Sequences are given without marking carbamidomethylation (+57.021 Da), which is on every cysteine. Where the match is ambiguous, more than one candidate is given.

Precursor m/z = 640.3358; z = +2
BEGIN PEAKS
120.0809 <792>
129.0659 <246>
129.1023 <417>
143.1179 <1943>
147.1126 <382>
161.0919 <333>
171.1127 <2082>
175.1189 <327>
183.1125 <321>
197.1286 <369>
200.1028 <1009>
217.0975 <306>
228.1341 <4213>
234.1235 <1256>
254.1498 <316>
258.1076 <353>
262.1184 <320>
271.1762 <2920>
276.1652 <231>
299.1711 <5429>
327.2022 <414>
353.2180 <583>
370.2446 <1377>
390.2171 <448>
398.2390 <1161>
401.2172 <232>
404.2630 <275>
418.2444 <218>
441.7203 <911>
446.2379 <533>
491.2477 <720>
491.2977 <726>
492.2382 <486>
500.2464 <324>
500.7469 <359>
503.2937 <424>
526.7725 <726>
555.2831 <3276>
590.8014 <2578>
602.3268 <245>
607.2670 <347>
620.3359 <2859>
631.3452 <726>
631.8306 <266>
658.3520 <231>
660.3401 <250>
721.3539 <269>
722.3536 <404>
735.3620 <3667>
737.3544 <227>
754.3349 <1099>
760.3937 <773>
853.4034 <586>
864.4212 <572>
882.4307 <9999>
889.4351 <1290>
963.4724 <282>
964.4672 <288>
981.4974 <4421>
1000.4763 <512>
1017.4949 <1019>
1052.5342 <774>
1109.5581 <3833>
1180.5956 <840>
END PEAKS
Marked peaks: 147.1126 -> y1, 404.2630 -> y3, 491.2977 -> y4, 620.3359 -> y5, 735.3620 -> y6, 882.4307 -> y7, 441.7203 -> y7++, 981.4974 -> y8, 1052.5342 -> y9, 526.7725 -> y9++, 1109.5581 -> y10, 555.2831 -> y10++, 1180.5956 -> y11, 590.8014 -> y11++, 171.1127 -> b2, 228.1341 -> b3, 299.1711 -> b4, 398.2390 -> b5, 660.3401 -> b7, 129.1023 -> y1-H2O, 602.3268 -> y5-H2O, 864.4212 -> y7-H2O, 964.4672 -> y8-NH3, 143.1179 -> a2, 271.1762 -> a4, 370.2446 -> a5, 129.0659 -> internal-AG, 200.1028 -> internal-AGA, 120.0809 -> Imm-F
Peptide call: VAGAVFDESTRK - 0.99
Molecular formula: C55H90N16O19; Monoisotopic mass: 1278.6568 Da; Bond coverage: 10 of 11; Protein match: Nucleoside diphosphate-linked moiety X motif 6 (NUDT6, P53370); Order not fixed by the main ion series: T10-R11

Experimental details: Sample species: Homo sapiens. Fragmentation was carried out by HCD.